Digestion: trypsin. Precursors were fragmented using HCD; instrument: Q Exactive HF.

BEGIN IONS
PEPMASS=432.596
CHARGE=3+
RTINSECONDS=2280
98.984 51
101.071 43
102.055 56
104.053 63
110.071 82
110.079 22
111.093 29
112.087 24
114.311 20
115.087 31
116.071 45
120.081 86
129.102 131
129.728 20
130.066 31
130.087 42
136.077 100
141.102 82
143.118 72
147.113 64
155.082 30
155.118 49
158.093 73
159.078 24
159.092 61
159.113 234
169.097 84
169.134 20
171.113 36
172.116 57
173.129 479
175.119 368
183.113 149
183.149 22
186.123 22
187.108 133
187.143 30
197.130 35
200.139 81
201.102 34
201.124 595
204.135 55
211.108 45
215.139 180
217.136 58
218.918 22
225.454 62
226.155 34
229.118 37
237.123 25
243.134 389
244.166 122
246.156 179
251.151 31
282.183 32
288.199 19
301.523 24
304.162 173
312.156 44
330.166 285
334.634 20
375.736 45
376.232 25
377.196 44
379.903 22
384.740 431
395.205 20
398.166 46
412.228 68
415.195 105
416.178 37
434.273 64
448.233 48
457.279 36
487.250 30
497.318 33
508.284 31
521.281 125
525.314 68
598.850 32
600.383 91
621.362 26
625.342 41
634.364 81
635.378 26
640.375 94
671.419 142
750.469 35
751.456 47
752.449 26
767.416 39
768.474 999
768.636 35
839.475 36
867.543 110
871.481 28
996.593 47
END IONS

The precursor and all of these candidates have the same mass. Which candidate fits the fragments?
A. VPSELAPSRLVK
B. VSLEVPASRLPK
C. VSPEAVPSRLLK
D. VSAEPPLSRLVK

Candidate B. Compare the matched b and y ions: 3 for A, 11 for B, 4 for C and 3 for D.

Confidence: 99%
Fragment ions: 102.055 -> imm(E), 112.087 -> imm(R-NH3), 129.102 -> y1-H2O, 130.087 -> y1-NH3, 147.113 -> y1, 159.113 -> a2, 169.097 -> b2-H2O, 187.108 -> b2, 226.155 -> y2-H2O, 244.166 -> y2, 282.183 -> b3-H2O, 312.156 -> internal SLE-H2O, 330.166 -> internal SLE, 375.736 -> y7-H2O^2, 376.232 -> y7-NH3^2, 384.740 -> y7^2, 412.228 -> internal PASR, 434.273 -> y8^2, 525.314 -> internal PASRL, 598.850 -> y11^2, 600.383 -> y5, 671.419 -> y6, 750.469 -> y7-H2O, 768.474 -> y7, 867.543 -> y8, 996.593 -> y9